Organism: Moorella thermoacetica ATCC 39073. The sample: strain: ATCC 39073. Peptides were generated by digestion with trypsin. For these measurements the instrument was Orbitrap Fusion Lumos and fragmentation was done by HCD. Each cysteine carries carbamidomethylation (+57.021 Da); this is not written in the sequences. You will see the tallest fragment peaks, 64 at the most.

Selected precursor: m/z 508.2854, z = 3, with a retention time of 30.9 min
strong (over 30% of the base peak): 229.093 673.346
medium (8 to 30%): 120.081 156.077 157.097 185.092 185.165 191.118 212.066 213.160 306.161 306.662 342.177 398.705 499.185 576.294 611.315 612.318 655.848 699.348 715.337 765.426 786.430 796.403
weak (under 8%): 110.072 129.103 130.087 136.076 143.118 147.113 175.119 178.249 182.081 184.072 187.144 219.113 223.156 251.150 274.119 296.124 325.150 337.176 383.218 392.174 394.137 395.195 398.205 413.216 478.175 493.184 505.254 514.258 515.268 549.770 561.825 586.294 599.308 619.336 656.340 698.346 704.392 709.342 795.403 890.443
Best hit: LVIVAHHDYLSQK [probable]
PTMs: none
Molecular formula: C70H111N19O19
Error: +2.6 ppm
Intensity explained: 14%
Cleavages seen: 6 of 12
Measured neutral mass: 1521.834 Da
Annotated peaks: 110.072: imm(H); 129.103: y1-H2O; 130.087: y1-NH3; 136.076: imm(Y); 147.113: y1; 185.165: a2; 213.160: b2; 505.254: y8-H2O²⁺; 514.258: y8²⁺; 549.770: y9²⁺; 599.308: y10²⁺; 655.848: y11²⁺; 890.443: y7
Further peaks fit a co-eluting peptide: NNLPAICGR (2+, m/z 507.76): 175.119: y1; 229.093: b2; 342.177: b3; 392.174: y3; 576.294: y5; 673.346: y6; 786.430: y7